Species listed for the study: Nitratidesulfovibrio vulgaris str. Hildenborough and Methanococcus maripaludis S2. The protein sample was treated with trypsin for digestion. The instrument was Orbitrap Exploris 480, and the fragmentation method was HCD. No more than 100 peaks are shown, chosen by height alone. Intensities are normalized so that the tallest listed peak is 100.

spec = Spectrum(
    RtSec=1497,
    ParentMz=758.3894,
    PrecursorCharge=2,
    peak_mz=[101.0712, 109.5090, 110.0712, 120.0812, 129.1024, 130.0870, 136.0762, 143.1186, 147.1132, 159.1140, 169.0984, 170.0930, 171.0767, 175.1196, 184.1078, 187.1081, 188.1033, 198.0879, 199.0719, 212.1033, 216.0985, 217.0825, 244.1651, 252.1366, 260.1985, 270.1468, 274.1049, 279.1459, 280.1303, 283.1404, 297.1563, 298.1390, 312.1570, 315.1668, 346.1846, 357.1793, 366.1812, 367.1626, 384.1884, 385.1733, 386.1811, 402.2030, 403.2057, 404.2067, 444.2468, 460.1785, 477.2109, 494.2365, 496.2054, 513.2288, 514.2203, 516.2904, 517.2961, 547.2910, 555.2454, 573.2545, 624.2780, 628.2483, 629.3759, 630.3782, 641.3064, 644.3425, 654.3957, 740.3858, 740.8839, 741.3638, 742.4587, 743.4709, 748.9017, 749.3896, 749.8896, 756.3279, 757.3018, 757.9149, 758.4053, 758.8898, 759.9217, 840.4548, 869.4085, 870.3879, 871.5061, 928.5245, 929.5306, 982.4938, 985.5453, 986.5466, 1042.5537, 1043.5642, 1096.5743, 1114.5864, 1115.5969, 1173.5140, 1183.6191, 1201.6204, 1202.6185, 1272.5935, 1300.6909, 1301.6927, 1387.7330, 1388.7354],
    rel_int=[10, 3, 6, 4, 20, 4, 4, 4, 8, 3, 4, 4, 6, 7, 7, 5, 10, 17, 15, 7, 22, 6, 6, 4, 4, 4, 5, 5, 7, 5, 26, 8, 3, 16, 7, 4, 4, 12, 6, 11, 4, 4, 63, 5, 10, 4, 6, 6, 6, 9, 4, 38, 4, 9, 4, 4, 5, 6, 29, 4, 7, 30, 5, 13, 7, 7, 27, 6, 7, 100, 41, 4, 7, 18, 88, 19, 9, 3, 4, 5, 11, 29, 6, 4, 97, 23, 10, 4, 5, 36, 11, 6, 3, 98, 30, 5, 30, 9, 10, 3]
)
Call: QSVSEGGELLIGGNR
Conf.: 90%
Modifications: none
Elemental formula: C62H106N20O24
Precursor error: -3.1 ppm
Explained intensity: 67%
Backbone bonds with an ion: 13 of 14
Source protein: Lactaldehyde dehydrogenase (MMP1487, Q6LX65)
Location: 331-345
Precursor neutral mass: 1514.764 Da
Order not shown by the fragments: G13-N14
Peaks accounted for: [(175.1196, "y1 +R"), (346.1846, "y3 +GN"), (403.2057, "y4 +G"), (516.2904, "y5 +I"), (629.3759, "y6 +L"), (742.4587, "y7 +L"), (871.5061, "y8 +E"), (928.5245, "y9 +G"), (985.5453, "y10 +G"), (1114.5864, "y11 +E"), (1201.6204, "y12 +S"), (1300.6909, "y13 +V"), (1387.7330, "y14 +S"), (216.0985, "b2 +QS"), (315.1668, "b3 +V"), (402.2030, "b4 +S"), (1096.5743, "y11-H2O"), (1183.6191, "y12-H2O"), (198.0879, "b2-H2O"), (199.0719, "b2-NH3"), (297.1563, "b3-H2O"), (298.1390, "b3-NH3"), (384.1884, "b4-H2O"), (385.1733, "b4-NH3"), (513.2288, "b5-H2O"), (514.2203, "b5-NH3"), (869.4085, "b9-H2O"), (870.3879, "b9-NH3"), (982.4938, "b10-H2O"), (101.0712, "a1"), (188.1033, "a2"), (749.3896, "p-H2O^2"), (159.1140, "internal SV-CO"), (169.0984, "internal SV-H2O"), (187.1081, "internal SV"), (217.0825, "internal SE"), (274.1049, "internal SEG"), (357.1793, "internal GGEL"), (404.2067, "y4 isotope"), (517.2961, "y5 isotope"), (630.3782, "y6 isotope"), (749.8896, "p-H2O^2 isotope"), (929.5306, "y9 isotope"), (986.5466, "y10 isotope"), (1115.5969, "y11 isotope"), (1202.6185, "y12 isotope"), (1301.6927, "y13 isotope"), (1388.7354, "y14 isotope")]